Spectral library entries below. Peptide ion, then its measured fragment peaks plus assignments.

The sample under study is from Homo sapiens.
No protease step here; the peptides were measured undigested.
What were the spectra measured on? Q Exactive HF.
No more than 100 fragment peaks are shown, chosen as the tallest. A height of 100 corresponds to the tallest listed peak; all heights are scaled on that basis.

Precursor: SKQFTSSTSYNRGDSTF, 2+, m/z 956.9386
136.077 8 "Y immonium"
138.055 27
144.065 23
147.076 9
167.032 8
168.066 12
171.111 6
186.075 33
195.113 10
198.124 19 "b2-H2O"
204.086 34
205.094 10
216.134 85 "b2"
222.122 14
231.109 6
240.134 8
244.089 6
248.140 11 "internal QF-CO"
259.099 5
274.091 27
275.101 5
276.133 22 "internal QF"
285.155 8
292.112 8
303.529 7
309.157 6
321.178 5
326.184 25 "b3-H2O"
327.174 8
344.192 57 "b3"
360.161 8
377.182 10 "internal QFT"
381.807 5
429.179 8
432.223 14
433.220 7
463.266 6 "a4"
474.230 5 "b4-NH3"
491.264 26 "b4"
500.769 8
574.292 14 "b5-H2O"
592.317 14 "b5"
630.314 25
643.307 6
661.335 7 "b6-H2O"
663.798 6
666.340 6
679.336 6 "b6"
682.302 9 "y6"
704.325 7
716.376 6
743.398 20
745.362 7
750.356 11
780.357 14 "b14²⁺"
780.845 14
796.356 13 "y7"
824.366 8
831.371 8
840.350 15
843.419 7
849.377 12 "y15²⁺"
863.064 10
883.414 9
894.414 9
895.308 8
898.102 9
913.428 14 "y16²⁺"
924.423 12
938.932 12
939.412 19
939.882 11
947.923 22 "parent-H2O²⁺"
948.432 52 "parent-NH3²⁺"
949.403 10
951.128 13
959.412 18 "y8"
1033.493 16
1046.466 38 "y9"
1047.438 15
1064.497 11
1147.520 38 "y10"
1148.481 18
1216.502 13 "y11-H2O"
1234.542 55 "y11"
1235.504 34
1268.574 10
1303.539 9 "y12-H2O"
1321.569 88 "y12"
1322.553 54
1323.589 13
1404.592 9 "y13-H2O"
1422.640 91 "y13"
1423.557 66
1424.580 15
1551.663 9 "y14-H2O"
1569.645 100
1680.672 17
1697.690 38
1699.659 9
Reliability: firm

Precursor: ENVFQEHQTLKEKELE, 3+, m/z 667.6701
147.076 58
148.059 24 "y1"
166.060 17
181.062 11
186.124 15
189.087 13
199.071 17
216.137 26
217.083 12
223.109 21
226.081 52 "b2-H2O"
237.133 39
240.136 18
244.091 69 "b2"
261.145 17 "y2"
267.111 12
274.094 16
276.135 13
280.129 17
297.156 36
325.150 35 "b3-H2O"
343.164 15 "b3"
427.199 12
518.276 16 "y4"
554.310 12
609.303 12
610.315 16
619.320 14 "y10-NH3²⁺"
627.837 21 "y10²⁺"
628.345 27
628.643 11
628.987 12
629.320 16 "y5-H2O"
633.316 12
634.656 12
634.989 16
647.321 20 "y5"
649.272 15
650.291 13
655.991 11
658.311 12
659.324 15
661.350 14
661.676 29 "parent-H2O³⁺"
670.310 12
674.351 19
683.348 18 "y11-H2O²⁺"
691.342 17
692.360 35 "y11²⁺"
693.350 18
699.857 19
700.344 11
738.358 14
738.866 16
739.357 15
742.386 15
743.370 15
747.389 28 "y12-H2O²⁺"
747.887 33 "y12-NH3²⁺"
748.377 25
749.367 12
750.376 16
751.365 13
756.394 52 "y12²⁺"
757.379 17
772.363 14
775.418 28 "y6"
776.391 12
788.415 18
799.389 15
803.907 14
804.728 25
808.388 11
812.395 14
820.896 15
821.403 30 "y13-NH3²⁺"
829.920 67 "y13²⁺"
835.403 12
836.403 27
836.888 13
839.429 36
840.413 17
853.387 11
870.432 15
871.909 33
873.937 11
874.432 16
877.419 12
879.471 27 "y14²⁺"
879.940 17
882.954 100
883.435 89
888.469 16
896.456 20
897.441 17
909.429 11
914.453 23
928.456 31
942.446 12
989.532 13 "y8"
Reliability: firm